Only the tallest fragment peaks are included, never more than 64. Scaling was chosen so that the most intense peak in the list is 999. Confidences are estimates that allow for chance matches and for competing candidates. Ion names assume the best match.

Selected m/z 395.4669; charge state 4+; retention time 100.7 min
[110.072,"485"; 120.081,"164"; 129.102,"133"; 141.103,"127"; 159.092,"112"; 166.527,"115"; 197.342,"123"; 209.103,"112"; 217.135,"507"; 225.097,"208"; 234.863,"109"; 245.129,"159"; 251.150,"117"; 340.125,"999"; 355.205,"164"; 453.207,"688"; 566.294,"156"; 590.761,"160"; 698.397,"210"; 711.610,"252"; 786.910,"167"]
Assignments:
355.205 y3
698.397 y6
225.097 b2
340.125 b3
453.207 b4
566.294 b5
129.102 y1-H2O
209.103 internal-AH
217.135 internal-PF-CO
245.129 internal-PF
110.072 immonium H
120.081 immonium F
Proposed sequence: SHDLLMIAPFVAHK
Assignment confidence: fairly high, 90%
Modifications: none
Calculated mass: 1577.8388 Da
Precursor mass error: -0.2 ppm
Share of listed intensity explained: 76%
Cleavages seen: 6 of 13
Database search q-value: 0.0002
Protein: Pyruvate carboxylase (412876, A0A7M7H120)
Position in protein: 602-615
Protein's organism: Apis mellifera

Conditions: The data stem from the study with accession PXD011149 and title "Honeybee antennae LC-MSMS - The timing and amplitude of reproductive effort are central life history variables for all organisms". The biological source of the sample is Apis mellifera. Digest: trypsin. Spectra from Q Exactive.